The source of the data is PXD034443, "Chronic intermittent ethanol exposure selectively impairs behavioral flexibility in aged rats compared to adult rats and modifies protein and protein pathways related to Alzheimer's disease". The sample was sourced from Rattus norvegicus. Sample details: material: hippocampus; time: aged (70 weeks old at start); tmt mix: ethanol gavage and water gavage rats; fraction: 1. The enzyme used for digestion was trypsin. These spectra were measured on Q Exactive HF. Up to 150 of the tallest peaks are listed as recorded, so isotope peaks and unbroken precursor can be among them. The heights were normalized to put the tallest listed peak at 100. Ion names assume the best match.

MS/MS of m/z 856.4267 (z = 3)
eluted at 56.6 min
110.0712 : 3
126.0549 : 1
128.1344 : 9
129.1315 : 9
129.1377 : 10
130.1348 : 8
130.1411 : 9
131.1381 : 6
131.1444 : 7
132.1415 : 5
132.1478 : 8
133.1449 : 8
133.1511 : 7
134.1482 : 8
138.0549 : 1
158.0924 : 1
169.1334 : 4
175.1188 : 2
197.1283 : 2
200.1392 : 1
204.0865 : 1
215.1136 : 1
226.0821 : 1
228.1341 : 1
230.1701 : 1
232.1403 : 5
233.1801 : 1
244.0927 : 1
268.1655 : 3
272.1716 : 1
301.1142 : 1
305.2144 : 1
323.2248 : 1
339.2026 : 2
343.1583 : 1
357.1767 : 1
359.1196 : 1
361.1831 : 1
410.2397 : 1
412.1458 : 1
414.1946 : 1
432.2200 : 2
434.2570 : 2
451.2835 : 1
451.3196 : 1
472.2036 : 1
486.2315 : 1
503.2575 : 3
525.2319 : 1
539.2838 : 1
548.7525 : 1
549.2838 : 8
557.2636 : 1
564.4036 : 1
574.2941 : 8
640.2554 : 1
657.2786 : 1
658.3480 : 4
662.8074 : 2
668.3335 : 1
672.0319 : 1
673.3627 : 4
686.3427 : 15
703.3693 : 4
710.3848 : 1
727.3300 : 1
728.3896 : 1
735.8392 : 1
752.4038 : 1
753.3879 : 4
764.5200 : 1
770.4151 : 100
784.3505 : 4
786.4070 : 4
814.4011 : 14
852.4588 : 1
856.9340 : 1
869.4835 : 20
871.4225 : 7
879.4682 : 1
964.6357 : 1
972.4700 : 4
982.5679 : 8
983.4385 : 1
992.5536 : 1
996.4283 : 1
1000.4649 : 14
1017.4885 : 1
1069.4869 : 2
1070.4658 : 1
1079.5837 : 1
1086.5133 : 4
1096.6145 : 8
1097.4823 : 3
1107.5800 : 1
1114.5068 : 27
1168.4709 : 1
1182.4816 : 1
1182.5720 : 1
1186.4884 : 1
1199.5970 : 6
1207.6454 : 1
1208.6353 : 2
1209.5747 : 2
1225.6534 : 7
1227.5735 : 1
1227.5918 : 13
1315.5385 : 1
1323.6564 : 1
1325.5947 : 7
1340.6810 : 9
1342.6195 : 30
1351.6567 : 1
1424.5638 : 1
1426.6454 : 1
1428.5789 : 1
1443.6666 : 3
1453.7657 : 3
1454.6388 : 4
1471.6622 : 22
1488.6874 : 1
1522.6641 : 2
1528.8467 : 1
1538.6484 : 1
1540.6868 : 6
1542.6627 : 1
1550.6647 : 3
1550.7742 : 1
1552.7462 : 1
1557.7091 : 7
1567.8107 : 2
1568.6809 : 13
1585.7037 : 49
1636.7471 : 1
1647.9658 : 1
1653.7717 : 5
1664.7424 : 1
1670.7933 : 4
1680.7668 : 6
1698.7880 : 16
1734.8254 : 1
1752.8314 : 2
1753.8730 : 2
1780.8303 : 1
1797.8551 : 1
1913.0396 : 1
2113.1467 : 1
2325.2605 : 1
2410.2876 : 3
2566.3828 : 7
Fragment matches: 175.12: y1+, 232.14: y2+, 361.18: y3+, 432.22: y4+, 503.26: y5+, 574.29: y6+, 673.36: y7+, 770.42: y8+, 869.48: y9+, 982.57: y10+, 1096.61: y11+, 1225.65: y12+, 1340.68: y13+, 1453.77: y14+, 1567.81: y15+, 1753.87: y17+, 434.26: b1+, 549.28: b2+, 686.34: b3+, 814.40: b4+, 871.42: b5+, 1000.46: b6+, 1114.51: b7+, 1227.59: b8+, 1342.62: b9+, 1471.66: b10+, 1585.70: b11+, 1698.79: b12+, 1797.86: b13+, 158.09: y1-NH3+, 215.11: y2-NH3+, 486.23: y5-NH3+, 557.26: y6-NH3+, 752.40: y8-H2O+, 753.39: y8-NH3+, 852.46: y9-NH3+, 1079.58: y11-NH3+, 1207.65: y12-H2O+, 1208.64: y12-NH3+, 1323.66: y13-NH3+, 1550.77: y15-NH3+, 668.33: b3-H2O+, 983.44: b6-NH3+, 1097.48: b7-NH3+, 548.75: b7-H2O++, 1209.57: b8-H2O+, 1325.59: b9-NH3+, 662.81: b9-H2O++, 1454.64: b10-NH3+, 727.33: b10-H2O++, 1568.68: b11-NH3+, 784.35: b11-H2O++, 1680.77: b12-H2O+, 1780.83: b13-NH3+, 658.35: a3+, 786.41: a4+, 972.47: a6+, 1086.51: a7+, 1199.60: a8+, 1443.67: a10+, 1557.71: a11+, 1670.79: a12+, 169.13: internal-VP-CO, 197.13: internal-VP, 200.14: internal-NL-CO, 226.08: internal-EN-H2O, 228.13: internal-NL, 244.09: internal-EN, 268.17: internal-PVA, 301.11: internal-GEN, 339.20: internal-PVAA, 343.16: internal-NLD, 357.18: internal-ENL, 359.12: internal-DEN, 410.24: internal-PVAAA, 472.20: internal-ENLD, 539.28: internal-PVAAAE, 110.07: imm(H), 305.21: tag ion, 128.13: reporter, 129.13: reporter, 129.14: reporter, 130.13: reporter, 130.14: reporter, 131.14: reporter, 131.14: reporter, 132.14: reporter, 132.15: reporter, 133.14: reporter, 133.15: reporter, 134.15: reporter
Best match: (tmtpro)-EDHQGENLDENLVPVAAAEGR [99%]
Mods: a TMTpro tag on the N-terminus; Elemental formula: C101[13C]7H172N30[15N]2O40; Precursor mass error: -0.1 ppm; Matched intensity: 89%; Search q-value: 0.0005; Source protein: E3 ubiquitin-protein ligase AMFR (Amfr, A0A0G2K437); Taxon: Rattus norvegicus; Precursor neutral mass: 2566.258 Da; Order not fixed by the main ion series: none